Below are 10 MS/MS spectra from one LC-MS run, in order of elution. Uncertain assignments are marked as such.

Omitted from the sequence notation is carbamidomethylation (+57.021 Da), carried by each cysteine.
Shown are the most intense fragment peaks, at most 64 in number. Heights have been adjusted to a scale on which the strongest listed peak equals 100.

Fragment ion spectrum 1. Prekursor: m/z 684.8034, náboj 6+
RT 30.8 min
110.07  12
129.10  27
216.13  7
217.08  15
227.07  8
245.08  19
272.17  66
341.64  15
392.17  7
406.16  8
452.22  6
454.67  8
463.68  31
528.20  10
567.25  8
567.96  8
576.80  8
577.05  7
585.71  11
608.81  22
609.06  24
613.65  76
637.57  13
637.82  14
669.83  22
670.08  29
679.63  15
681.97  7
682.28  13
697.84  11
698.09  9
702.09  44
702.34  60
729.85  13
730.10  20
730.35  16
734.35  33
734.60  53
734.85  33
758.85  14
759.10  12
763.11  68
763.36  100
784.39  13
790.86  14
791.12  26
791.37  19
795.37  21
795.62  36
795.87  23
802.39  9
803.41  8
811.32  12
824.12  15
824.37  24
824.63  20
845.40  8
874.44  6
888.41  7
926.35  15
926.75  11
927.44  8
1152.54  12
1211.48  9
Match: GKHEDDEDEDEEEDQPRPDHPPQRPSRPEQQEPR
Match confidence: fairly confident
Close rivals: none found
PTMs: none
Termini: one end was not made by the enzyme
Interpreted peaks: immonium H at 110.07, y2 at 272.17, b6(2+) at 341.64, b7(2+) at 406.16, b4 at 452.22, b8-H2O(2+) at 454.67, b8(2+) at 463.68, b9(2+) at 528.20, b5 at 567.25, y14(3+) at 567.96, b10(2+) at 585.71, y15(3+) at 613.65, p-NH3(6+) at 681.97, b6 at 682.28, b7 at 811.32, b8 at 926.35

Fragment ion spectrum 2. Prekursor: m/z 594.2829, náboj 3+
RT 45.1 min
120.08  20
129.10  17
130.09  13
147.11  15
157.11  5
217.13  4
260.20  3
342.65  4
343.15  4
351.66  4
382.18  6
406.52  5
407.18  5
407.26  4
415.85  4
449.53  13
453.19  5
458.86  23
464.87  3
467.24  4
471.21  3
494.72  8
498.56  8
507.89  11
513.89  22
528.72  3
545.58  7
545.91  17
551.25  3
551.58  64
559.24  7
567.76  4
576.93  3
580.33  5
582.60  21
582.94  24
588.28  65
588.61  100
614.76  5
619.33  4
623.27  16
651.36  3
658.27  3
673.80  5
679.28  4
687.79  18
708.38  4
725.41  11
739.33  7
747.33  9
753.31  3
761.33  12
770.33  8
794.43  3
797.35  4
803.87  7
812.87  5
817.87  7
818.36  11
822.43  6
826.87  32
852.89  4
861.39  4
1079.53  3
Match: RFYLAGNQEQEFLK with a potassium ion in place of a proton (+37.956 Da); the site is not settled
Match confidence: fairly confident
Close rivals: none found
Interpreted peaks: immonium F at 120.08, y1-H2O at 129.10, y1-NH3 at 130.09, y1 at 147.11, y2 at 260.20, y6-H2O(2+) at 407.18, y3 at 407.26, b3 at 467.24, y7-H2O(2+) at 471.21, y8-NH3(2+) at 528.72, b9(2+) at 559.24, b4 at 580.33, p-H2O(3+) at 588.28, p-NH3(3+) at 588.61, b10-NH3(2+) at 614.76, b10(2+) at 623.27, b5 at 651.36, b11-NH3(2+) at 679.28, b11(2+) at 687.79, b6 at 708.38, y12(2+) at 739.33, b12(2+) at 761.33, a7 at 794.43, y13-H2O(2+) at 803.87, y13(2+) at 812.87, b13(2+) at 817.87, b13(2+) 13C at 818.36, b7 at 822.43

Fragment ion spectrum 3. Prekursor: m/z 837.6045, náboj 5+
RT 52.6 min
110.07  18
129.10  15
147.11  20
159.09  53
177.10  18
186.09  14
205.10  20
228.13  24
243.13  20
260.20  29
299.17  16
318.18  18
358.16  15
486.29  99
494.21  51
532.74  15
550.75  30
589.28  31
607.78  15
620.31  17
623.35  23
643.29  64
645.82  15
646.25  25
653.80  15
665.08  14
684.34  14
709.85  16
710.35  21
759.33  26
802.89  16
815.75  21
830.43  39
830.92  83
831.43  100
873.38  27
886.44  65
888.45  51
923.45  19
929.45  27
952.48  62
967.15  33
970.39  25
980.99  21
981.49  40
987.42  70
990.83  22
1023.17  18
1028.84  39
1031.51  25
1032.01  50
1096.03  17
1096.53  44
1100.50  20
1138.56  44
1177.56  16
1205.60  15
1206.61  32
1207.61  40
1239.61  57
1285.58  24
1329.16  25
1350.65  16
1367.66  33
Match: LN(deam)ECQLNNLNALEPDHRVESEGGLIQTWNSQHPELK
Match confidence: tentative
Close rivals: LNECQ(deam)LNNLNALEPDHRVESEGGLIQTWNSQHPELK - doubtful
These differ only in where the modification sits.
Interpreted peaks, assuming the first: immonium H at 110.07, y1-H2O at 129.10, y1 at 147.11, immonium W at 159.09, int. NA at 186.09, int. LN at 228.13, int. LE at 243.13, y2 at 260.20, int. LNA at 299.17, b3 at 358.16, y4 at 486.29, y10(2+) at 620.31, y5 at 623.35, b5 at 646.25, y11(2+) at 684.34, b6 at 759.33, y21(3+) at 815.75, b7 at 873.38, y23(3+) at 886.44, y24(3+) at 929.45, y8 at 952.48, y25(3+) at 967.15, b8-NH3 at 970.39, b8 at 987.42, y26(3+) at 990.83, y27(3+) at 1028.84, b9 at 1100.50, y9 at 1138.56, y10 at 1239.61, b11 at 1285.58, y23(2+) at 1329.16, y11-NH3 at 1350.65, y11 at 1367.66

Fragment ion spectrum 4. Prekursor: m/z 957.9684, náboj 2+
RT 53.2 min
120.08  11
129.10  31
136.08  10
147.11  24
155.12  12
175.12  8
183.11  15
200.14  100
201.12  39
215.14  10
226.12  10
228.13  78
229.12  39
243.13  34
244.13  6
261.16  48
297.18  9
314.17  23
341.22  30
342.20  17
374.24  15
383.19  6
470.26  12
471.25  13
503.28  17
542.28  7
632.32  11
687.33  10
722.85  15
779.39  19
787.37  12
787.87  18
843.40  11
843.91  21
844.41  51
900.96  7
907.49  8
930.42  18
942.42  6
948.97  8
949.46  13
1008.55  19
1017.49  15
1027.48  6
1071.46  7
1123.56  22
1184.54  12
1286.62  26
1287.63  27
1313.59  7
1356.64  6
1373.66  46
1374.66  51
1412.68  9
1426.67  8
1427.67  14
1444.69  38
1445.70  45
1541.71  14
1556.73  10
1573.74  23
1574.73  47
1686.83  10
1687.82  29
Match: N(deam)ILEASYDTKFEEINK
Match confidence: fairly confident
Close rivals: none found
PTMs: deamidation on N1
Interpreted peaks: immonium F at 120.08, y1-H2O at 129.10, immonium Y at 136.08, y1 at 147.11, int. IN-CO at 200.14, a2 at 201.12, int. LE-CO at 215.14, int. IN at 228.13, b2 at 229.12, int. LE at 243.13, y2-NH3 at 244.13, y2 at 261.16, int. LEA at 314.17, b3 at 342.20, y3 at 374.24, b4 at 471.25, y4 at 503.28, b5 at 542.28, y5 at 632.32, y11(2+) at 687.33, y12(2+) at 722.85, y6 at 779.39, y13(2+) at 787.37, y13(2+) 13C at 787.87, y14(2+) at 843.91, y7 at 907.49, p-H2O(2+) at 948.97, p-NH3(2+) at 949.46, y8 at 1008.55, y9 at 1123.56, y10 at 1286.62, y10 13C at 1287.63, y11-NH3 at 1356.64, y11 at 1373.66, y11 13C at 1374.66, y12-H2O at 1426.67, y12-NH3 at 1427.67, y12 at 1444.69, y12 13C at 1445.70, b13 at 1541.71, y13-NH3 at 1556.73, y13 at 1573.74, y14 at 1686.83

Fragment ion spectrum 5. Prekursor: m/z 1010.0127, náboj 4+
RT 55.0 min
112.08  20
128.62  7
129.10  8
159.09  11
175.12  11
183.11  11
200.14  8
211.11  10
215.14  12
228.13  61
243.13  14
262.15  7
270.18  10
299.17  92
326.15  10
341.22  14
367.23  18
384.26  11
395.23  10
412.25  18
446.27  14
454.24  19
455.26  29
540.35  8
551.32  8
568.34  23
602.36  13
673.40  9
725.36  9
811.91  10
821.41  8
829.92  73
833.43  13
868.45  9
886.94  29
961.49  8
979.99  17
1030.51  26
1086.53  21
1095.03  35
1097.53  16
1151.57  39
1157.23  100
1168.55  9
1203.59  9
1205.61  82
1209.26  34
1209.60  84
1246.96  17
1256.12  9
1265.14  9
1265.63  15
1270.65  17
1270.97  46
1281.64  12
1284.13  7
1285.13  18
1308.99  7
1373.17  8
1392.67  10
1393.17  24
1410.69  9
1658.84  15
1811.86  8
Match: LNALK(fo)PDNRIESEGGLIETWNPNNKPFQCAGVALSR
Match confidence: fairly confident
Close rivals: none found
PTMs: formylation on K5
Interpreted peaks: immonium W at 159.09, y1 at 175.12, a2 at 200.14, b2-NH3 at 211.11, int. IE-CO at 215.14, b2 at 228.13, int. IE at 243.13, y2 at 262.15, int. LK(fo) at 270.18, b3 at 299.17, int. NPN at 326.15, int. ALK(fo) at 341.22, int. LK(fo)P at 367.23, a4 at 384.26, b4-NH3 at 395.23, b4 at 412.25, y4 at 446.27, int. PNNK at 454.24, int. NALK(fo) at 455.26, a5 at 540.35, b5-NH3 at 551.32, b5 at 568.34, y6 at 602.36, y7 at 673.40, int. PDNRIE at 725.36, b15(2+) at 811.91, y15-NH3(2+) at 821.41, y15(2+) at 829.92, y8 at 833.43, b16(2+) at 868.45, y16(2+) at 886.94, y9 at 961.49, y17(2+) at 979.99, y18(2+) at 1030.51, y29(3+) at 1086.53, y19(2+) at 1095.03, y20(2+) at 1151.57, y31(3+) at 1157.23, y11 at 1205.61, y32(3+) at 1209.26, y32(3+) 13C at 1209.60, y33(3+) at 1246.96, y23-H2O(2+) at 1256.12, y23(2+) at 1265.14, y23(2+) 13C at 1265.63, y34(3+) at 1270.65, y34(3+) 13C at 1270.97, y25(2+) at 1373.17, y15 at 1658.84

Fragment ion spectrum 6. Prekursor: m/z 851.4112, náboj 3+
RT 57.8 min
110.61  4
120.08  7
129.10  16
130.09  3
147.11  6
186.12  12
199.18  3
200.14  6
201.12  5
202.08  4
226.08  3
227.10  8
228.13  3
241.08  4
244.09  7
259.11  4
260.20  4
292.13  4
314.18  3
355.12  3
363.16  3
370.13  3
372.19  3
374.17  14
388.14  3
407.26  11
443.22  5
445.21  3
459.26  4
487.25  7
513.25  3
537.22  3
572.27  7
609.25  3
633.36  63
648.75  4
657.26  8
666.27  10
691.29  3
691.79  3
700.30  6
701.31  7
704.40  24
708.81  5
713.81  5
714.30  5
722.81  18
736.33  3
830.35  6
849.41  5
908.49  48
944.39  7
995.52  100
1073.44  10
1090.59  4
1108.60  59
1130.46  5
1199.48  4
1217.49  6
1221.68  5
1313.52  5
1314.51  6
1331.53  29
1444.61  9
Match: GKQQ(deam)EEENEGSNILSGFAPEFLK
Match confidence: fairly confident
Close rivals: GKQ(deam)QEEENEGSNILSGFAPEFLK - doubtful
These differ only in where the modification sits.
PTMs: deamidation on Q4
Interpreted peaks, assuming the first: immonium F at 120.08, y1-H2O at 129.10, y1-NH3 at 130.09, y1 at 147.11, b2 at 186.12, int. NI-CO at 200.14, int. LS at 201.12, int. SN at 202.08, int. EN-H2O at 226.08, int. PE at 227.10, int. NI at 228.13, int. EN at 244.09, y2 at 260.20, int. SGF at 292.13, b3 at 314.18, int. SGFA at 363.16, int. GSNI at 372.19, int. PEF at 374.17, int. NEGS at 388.14, y3 at 407.26, b4 at 443.22, int. FAPE at 445.21, int. PEFL at 487.25, b9(2+) at 537.22, b5 at 572.27, b11(2+) at 609.25, y5 at 633.36, b12-H2O(2+) at 657.26, b12(2+) at 666.27, b6 at 701.31, y6 at 704.40, b13-H2O(2+) at 713.81, b13-NH3(2+) at 714.30, b13(2+) at 722.81, b7 at 830.35, y8 at 908.49, b8 at 944.39, y9 at 995.52, b9 at 1073.44, y10-H2O at 1090.59, y10 at 1108.60, b10 at 1130.46, b11-H2O at 1199.48, b11 at 1217.49, y11 at 1221.68, b12-H2O at 1313.52, b12-NH3 at 1314.51, b12 at 1331.53, b13 at 1444.61

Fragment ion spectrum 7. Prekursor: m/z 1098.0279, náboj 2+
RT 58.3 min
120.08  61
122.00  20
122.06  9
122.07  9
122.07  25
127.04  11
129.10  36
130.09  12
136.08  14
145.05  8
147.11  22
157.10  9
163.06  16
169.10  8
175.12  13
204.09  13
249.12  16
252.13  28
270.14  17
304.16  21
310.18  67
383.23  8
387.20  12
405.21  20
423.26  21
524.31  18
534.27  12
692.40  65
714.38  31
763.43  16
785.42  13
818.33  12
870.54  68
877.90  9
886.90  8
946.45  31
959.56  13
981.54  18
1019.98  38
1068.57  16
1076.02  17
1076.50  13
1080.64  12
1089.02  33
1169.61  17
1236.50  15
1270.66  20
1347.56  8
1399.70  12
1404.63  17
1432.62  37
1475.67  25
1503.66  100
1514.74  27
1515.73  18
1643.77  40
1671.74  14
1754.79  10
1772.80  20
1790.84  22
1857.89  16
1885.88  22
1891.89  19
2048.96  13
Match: no confident match

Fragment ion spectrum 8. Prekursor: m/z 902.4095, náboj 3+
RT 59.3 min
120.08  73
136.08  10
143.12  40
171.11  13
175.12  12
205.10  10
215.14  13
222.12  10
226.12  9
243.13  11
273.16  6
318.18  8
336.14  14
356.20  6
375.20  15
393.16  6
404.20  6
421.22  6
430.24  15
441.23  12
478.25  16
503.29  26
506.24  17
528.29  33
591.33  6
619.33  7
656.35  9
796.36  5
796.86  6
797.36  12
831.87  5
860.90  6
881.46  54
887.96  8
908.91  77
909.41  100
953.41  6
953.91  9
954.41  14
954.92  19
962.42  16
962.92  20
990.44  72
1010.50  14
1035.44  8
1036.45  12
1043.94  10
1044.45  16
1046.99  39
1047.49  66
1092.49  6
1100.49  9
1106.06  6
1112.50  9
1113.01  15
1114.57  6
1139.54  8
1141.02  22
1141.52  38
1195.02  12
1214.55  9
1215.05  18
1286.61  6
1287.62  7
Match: no reliable match

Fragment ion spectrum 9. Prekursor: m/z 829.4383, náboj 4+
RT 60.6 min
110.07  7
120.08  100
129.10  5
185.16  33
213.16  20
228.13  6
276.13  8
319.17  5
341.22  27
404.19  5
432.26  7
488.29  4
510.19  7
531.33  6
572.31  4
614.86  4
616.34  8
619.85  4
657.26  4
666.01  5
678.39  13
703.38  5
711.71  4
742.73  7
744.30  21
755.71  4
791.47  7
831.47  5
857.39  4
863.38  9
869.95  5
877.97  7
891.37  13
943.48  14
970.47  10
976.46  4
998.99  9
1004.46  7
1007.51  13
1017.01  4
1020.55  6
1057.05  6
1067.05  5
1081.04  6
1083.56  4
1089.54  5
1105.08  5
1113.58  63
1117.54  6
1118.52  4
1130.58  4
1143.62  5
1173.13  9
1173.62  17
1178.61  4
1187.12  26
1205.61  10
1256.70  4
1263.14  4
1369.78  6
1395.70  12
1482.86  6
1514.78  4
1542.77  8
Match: no peptide assigned

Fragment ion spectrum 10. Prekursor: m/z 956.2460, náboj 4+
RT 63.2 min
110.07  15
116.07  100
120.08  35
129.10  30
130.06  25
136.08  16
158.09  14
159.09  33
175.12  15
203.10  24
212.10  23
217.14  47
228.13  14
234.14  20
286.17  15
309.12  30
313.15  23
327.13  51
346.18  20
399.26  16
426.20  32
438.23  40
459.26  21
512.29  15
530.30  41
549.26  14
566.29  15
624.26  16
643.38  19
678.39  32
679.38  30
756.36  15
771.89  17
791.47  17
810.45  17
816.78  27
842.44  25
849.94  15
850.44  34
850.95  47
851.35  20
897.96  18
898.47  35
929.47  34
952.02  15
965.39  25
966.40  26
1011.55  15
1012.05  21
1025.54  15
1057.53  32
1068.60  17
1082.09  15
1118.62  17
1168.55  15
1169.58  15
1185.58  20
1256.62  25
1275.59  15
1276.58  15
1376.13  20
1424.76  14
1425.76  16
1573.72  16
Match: MITLAIPVN(deam)KPGRFESFFLSSTQAQQSYLQGFSK
Match confidence: leaning
Close rivals: none found
Interpreted peaks: immonium F at 120.08, y1-H2O at 129.10, immonium Y at 136.08, a2 at 217.14, y2 at 234.14, int. TLA at 286.17, b3 at 346.18, int. ITLA at 399.26, y4 at 438.23, b4 at 459.26, b5-H2O at 512.29, b5 at 530.30, y5-NH3 at 549.26, y5 at 566.29, b6 at 643.38, y6 at 679.38, y7 at 842.44, y8 at 929.47, b17(2+) at 952.02, b18(2+) at 1025.54, y9 at 1057.53, b19(2+) at 1082.09, y10-NH3 at 1168.55, y10 at 1185.58, y11 at 1256.62

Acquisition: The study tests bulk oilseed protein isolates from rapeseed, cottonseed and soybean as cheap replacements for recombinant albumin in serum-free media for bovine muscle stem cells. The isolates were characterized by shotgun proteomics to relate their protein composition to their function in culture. Sample conditions: organism: Glycine max; material: soybean protein isolate; extract: alkaline extraction, acid precipitation, soluble at pH 7.2, ultrafiltration 3 kDa. The protease here was trypsin. Mass spectrometer Orbitrap Exploris 480, fragmentation HCD.